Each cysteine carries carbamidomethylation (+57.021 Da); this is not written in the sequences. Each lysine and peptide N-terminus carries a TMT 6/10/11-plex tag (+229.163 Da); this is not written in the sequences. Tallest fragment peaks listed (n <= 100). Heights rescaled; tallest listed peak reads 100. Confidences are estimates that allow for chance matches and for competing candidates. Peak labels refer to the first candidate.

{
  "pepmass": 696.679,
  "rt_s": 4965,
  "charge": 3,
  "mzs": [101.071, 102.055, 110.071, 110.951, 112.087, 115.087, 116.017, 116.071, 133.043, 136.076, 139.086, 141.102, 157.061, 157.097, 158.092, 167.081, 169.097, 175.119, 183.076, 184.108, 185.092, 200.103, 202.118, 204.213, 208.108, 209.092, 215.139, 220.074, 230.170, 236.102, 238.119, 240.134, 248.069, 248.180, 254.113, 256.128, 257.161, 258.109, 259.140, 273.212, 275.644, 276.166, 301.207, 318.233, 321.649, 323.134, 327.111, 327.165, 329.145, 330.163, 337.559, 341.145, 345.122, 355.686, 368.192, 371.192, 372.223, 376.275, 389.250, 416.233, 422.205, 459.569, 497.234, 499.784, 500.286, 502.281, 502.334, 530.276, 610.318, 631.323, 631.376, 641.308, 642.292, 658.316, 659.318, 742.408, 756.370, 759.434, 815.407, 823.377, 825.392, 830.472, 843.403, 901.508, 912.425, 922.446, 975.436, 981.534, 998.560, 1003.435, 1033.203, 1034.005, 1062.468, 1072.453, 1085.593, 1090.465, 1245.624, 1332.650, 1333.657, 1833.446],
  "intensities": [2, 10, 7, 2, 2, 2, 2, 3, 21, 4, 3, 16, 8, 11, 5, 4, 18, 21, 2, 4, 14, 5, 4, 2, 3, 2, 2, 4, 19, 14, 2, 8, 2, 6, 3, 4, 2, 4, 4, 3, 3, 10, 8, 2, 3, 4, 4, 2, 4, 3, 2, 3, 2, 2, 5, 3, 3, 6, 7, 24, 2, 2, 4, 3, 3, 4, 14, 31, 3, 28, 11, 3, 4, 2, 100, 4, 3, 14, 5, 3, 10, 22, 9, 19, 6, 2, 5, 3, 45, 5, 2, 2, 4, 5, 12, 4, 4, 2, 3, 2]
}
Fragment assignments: y1 (175.12), y2 (276.17), y3 (389.25), y4 (502.33), y5 (631.38), y6 (759.43), y7 (830.47), y8 (901.51), y9 (998.56), y9^2 (499.78), y10 (1085.59), y11 (1245.62), y12 (1332.65), b1 (301.21), b2 (416.23), b3 (530.28), b4 (659.32), b5 (756.37), b6 (843.40), b7 (1003.44), b8 (1090.47), y1-NH3 (158.09), y2-NH3 (259.14), y3-NH3 (372.22), y6-NH3 (742.41), y9-NH3 (981.53), y12-NH3^2 (658.32), b4-H2O (641.31), b4-NH3 (642.29), b6-H2O (825.39), b8-H2O (1072.45), a1 (273.21), a3 (502.28), a4 (631.32), a6 (815.41), a7 (975.44), a8 (1062.47), int PA-CO (141.10), int PS-CO (157.10), int PS-H2O (167.08), int PA (169.10), int PS (185.09), int AQ (200.10), int LT (215.14), int SC-CO (220.07), int SPA-H2O (238.12), int PAA (240.13), int SC (248.07), int SPA (256.13), int QE (258.11), int NEP-H2O (323.13), int PSC-H2O (327.11), int SPAA (327.17), int AQE (329.15), int NEP (341.15), int PSC (345.12), int PAAQ (368.19), int QEL (371.19), int PAAQE (497.23), int PAAQEL (610.32), imm. Q (101.07), imm. E (102.06), imm. R-NH3 (112.09), imm. C(cam) (133.04), tag ion (230.17), y9^2+i (500.29), y12+i (1333.66)
Best match: ADNEPSCSPAAQELLTR
Probability: 99%
Alternatives: none in contention
Modified residues: only the fixed ones
Matched intensity: 85%
Source protein: Protein TANC1 (Tanc1, Q0VGY8)
Neutral mass: 2087.015 Da
Order not fixed by the main ion series: none

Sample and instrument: Sample species: Mus musculus. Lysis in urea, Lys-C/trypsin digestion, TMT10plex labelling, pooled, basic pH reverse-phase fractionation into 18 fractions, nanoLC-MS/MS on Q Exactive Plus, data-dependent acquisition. Conditions of this sample: material: primary lung fibroblasts; tmt channels: control, hypoosmotic, hyperosmotic, low temperature, high temperature (duplicates) mixed in one run. Proteolysis was carried out with trypsin. The spectra were recorded with HCD fragmentation.